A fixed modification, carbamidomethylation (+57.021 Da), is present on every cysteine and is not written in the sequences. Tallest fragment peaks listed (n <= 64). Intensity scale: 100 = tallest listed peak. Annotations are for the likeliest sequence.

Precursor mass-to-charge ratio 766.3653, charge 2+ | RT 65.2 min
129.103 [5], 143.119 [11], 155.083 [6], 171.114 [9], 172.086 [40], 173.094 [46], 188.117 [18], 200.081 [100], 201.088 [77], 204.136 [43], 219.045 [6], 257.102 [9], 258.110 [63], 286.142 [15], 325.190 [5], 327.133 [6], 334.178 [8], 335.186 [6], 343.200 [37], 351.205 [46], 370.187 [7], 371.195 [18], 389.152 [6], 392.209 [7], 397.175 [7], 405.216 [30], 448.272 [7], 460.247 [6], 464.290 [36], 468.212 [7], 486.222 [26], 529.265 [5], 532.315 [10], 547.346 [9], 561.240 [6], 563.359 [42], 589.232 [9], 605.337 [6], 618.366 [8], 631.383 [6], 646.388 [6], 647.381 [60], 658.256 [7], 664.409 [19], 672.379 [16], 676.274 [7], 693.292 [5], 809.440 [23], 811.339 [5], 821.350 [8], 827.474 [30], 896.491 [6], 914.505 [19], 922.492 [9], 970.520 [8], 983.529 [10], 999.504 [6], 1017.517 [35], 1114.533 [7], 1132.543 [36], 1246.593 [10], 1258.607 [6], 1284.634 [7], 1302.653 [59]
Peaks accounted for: 204.14 [y2] | 351.21 [y3] | 464.29 [y4] | 563.36 [y5] | 664.41 [y6] | 827.47 [y7] | 914.51 [y8] | 1302.65 [y11] | 129.10 [y1-H2O] | 334.18 [y3-NH3] | 647.38 [y6-NH3] | 896.49 [y8-H2O] | 1284.63 [y11-H2O] | 286.14 [int(GLD)] | 389.15 [int(LDC)]
Leading candidate: (carb)-EGLDCSYTVLFGK
Assignment confidence: 99%
Mods: carbamylation on the N-terminus | Elemental formula: C67H102N16O23S | Bond coverage: 8 of 12 | Species: Homo sapiens | Order not fixed by the main ion series: E1-G2, L3-C5, G12-K13

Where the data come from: Organism(s): Homo sapiens. The method of fragmentation was HCD.